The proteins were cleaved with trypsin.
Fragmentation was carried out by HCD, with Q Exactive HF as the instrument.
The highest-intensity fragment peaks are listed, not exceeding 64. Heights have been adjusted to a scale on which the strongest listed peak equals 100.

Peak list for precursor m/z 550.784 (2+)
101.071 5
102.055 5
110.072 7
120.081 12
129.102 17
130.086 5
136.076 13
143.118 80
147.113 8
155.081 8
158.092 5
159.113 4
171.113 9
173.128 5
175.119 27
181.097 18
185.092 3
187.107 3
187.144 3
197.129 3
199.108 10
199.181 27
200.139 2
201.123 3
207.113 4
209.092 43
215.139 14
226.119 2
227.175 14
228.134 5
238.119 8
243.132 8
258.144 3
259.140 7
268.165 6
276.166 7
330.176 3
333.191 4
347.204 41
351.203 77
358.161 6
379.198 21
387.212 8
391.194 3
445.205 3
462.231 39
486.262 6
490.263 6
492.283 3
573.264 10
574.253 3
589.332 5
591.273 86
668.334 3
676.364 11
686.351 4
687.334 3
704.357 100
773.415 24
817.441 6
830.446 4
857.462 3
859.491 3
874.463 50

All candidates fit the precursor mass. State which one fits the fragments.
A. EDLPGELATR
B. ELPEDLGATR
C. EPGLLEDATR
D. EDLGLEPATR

C - EPGLLEDATR.

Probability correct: 99%
Peak annotations:
* 102.055 = a1
* 143.118 = internal-GL-CO
* 155.081 = internal-PG
* 158.092 = y1-NH3
* 171.113 = internal-GL
* 175.119 = y1
* 199.108 = a2
* 209.092 = b2-H2O
* 215.139 = internal-LE-CO
* 243.132 = internal-LE
* 259.140 = y2-NH3
* 268.165 = internal-PGL
* 276.166 = y2
* 330.176 = y3-NH3
* 347.204 = y3
* 358.161 = internal-LED
* 379.198 = b4-H2O
* 445.205 = y4-NH3
* 462.231 = y4
* 486.262 = y9^2
* 492.283 = b5-H2O
* 573.264 = y5-H2O
* 574.253 = y5-NH3
* 591.273 = y5
* 686.351 = y6-H2O
* 687.334 = y6-NH3
* 704.357 = y6
* 817.441 = y7
* 874.463 = y8
Another precursor seems to contribute: LITPSVVSER [z=2] - b2 227.175, y3 391.194, y4 490.263, y5 589.332, y6 676.364, y7 773.415